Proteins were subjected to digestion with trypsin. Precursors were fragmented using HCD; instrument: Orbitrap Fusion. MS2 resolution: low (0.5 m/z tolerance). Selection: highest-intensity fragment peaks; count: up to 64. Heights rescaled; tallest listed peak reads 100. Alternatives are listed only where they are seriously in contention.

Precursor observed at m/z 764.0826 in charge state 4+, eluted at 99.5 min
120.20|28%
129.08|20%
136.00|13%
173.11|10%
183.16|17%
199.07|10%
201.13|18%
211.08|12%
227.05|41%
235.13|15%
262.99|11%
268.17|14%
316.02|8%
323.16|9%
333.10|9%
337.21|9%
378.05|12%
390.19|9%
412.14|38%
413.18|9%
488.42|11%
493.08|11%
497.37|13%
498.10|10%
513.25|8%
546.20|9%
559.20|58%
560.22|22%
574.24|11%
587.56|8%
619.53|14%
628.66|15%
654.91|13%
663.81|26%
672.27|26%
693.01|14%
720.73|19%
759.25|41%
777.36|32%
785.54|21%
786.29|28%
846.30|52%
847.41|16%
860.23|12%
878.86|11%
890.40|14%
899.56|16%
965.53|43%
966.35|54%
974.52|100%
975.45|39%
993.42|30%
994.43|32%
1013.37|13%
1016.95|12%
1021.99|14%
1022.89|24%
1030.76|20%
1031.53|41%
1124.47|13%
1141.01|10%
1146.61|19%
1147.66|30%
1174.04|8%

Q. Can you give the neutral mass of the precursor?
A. 3052.301 Da, which is the difference m/z − 1.00728 multiplied by 4.

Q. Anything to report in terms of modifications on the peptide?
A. The answer is no.

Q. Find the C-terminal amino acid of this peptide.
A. Alanine, symbol A.

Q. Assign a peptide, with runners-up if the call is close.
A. QFHHGDGQSFNAEDFDDIFSSIFGQHA - 0.99

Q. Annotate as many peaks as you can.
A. y2 227.05 | b7 2+ 390.19 | y4 412.14 | y9 2+ 497.37 | y5 559.20 | y5 M+1 560.22 | b12 2+ 663.81 | y6 672.27 | y7 759.25 | b14 2+ 786.29 | y8 846.30 | y8 M+1 847.41 | b17-H2O 2+ 965.53 | b17 2+ 974.52 | y9 993.42 | b9 994.43 | b18 2+ or y18 2+ 1030.76 | b20 2+ 1147.66

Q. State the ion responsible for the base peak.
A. Peak at m/z 974.52, assigned b17 2+: the first 17 residues (QFHHGDGQSFNAEDFDD), charge 2+.

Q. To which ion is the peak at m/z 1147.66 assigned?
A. m/z 1147.66 represents b20 2+, namely the first 20 residues (QFHHGDGQSFNAEDFDDIFS), charge 2+.

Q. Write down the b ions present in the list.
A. b7, b9, b12, b14, b17 and b20.